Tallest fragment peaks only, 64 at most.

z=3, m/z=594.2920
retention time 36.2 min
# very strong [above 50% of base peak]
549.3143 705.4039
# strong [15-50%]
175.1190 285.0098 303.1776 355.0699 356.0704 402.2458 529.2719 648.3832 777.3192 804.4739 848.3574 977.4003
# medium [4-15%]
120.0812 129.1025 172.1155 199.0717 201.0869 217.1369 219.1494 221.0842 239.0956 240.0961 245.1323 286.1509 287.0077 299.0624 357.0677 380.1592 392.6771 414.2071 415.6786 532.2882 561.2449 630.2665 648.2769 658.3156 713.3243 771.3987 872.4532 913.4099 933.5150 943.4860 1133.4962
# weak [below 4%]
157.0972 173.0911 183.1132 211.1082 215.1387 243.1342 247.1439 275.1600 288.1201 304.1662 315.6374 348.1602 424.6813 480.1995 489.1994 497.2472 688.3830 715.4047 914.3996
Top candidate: REQM[Oxidation]SEAEVGVFVQR
Confidence: firm
Could also be: none
Mods: oxidation on M4
Calculated mass: 1779.8574 Da
Precursor mass error: -1.8 ppm
Explained intensity: 67%
Bonds covered: 13 of 14
Protein: Enoyl-CoA hydratase domain-containing protein 2, mitochondrial (ECHDC2, Q86YB7)
Location: 99-113
Taxon: Homo sapiens
Peak assignments: 175.1190 -> y1 +R | 303.1776 -> y2 +Q | 402.2458 -> y3 +V | 549.3143 -> y4 +F | 275.1600 -> y4²⁺ | 648.3832 -> y5 +V | 705.4039 -> y6 +G | 804.4739 -> y7 +V | 933.5150 -> y8 +E | 286.1509 -> b2 +RE | 414.2071 -> b3 +Q | 561.2449 -> b4 +M[Oxidation] | 648.2769 -> b5 +S | 777.3192 -> b6 +E | 848.3574 -> b7 +A | 424.6813 -> b7²⁺ | 977.4003 -> b8 +E | 489.1994 -> b8²⁺ | 1133.4962 -> b10 +VG | 532.2882 -> y4-NH3 | 688.3830 -> y6-NH3 | 497.2472 -> b4-CH4SO | 630.2665 -> b5-H2O | 315.6374 -> b5-H2O²⁺ | 713.3243 -> b6-CH4SO | 380.1592 -> b6-H2O²⁺ | 415.6786 -> b7-H2O²⁺ | 480.1995 -> b8-H2O²⁺ | 129.1025 -> int. VG-CO | 157.0972 -> int. VG | 173.0911 -> int. EA-CO | 201.0869 -> int. EA | 219.1494 -> int. VF-CO | 247.1439 -> int. VF | 288.1201 -> int. SEA | 304.1662 -> int. GVF | 120.0812 -> immonium F

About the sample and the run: Material from Homo sapiens was analysed. Precursors were fragmented using HCD.